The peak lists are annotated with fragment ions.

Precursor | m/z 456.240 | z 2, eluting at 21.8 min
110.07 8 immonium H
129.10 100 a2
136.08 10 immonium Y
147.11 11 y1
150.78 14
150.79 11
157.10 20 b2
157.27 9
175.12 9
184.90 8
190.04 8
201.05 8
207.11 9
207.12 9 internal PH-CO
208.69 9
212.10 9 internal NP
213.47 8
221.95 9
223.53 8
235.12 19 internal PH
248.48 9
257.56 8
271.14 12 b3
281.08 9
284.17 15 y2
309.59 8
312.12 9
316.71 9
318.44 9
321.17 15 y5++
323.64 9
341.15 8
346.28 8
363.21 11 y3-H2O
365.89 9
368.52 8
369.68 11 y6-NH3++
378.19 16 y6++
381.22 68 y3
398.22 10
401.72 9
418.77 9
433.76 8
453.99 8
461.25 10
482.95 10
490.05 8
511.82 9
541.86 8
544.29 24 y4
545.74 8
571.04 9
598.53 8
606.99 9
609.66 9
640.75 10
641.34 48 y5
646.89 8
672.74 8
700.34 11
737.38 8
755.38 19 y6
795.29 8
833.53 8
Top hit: GVNPYPHK - confident, 99%
Cleavages seen: 6 of 7
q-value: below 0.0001
Source protein: Lysine--tRNA ligase (CHLRE_03g160500v5, A8J7C8)
Position in protein: 98-105
Order not fixed by the main ion series: G1-V2

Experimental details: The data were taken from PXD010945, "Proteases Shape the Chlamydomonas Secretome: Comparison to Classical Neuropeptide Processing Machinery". This sample is of Chlamydomonas reinhardtii origin. Sample conditions: material: soluble secretome of mating gametes; extract: SDS-PAGE gel slice, tryptic digest. Protease: trypsin. Note that the instrument was Orbitrap Fusion.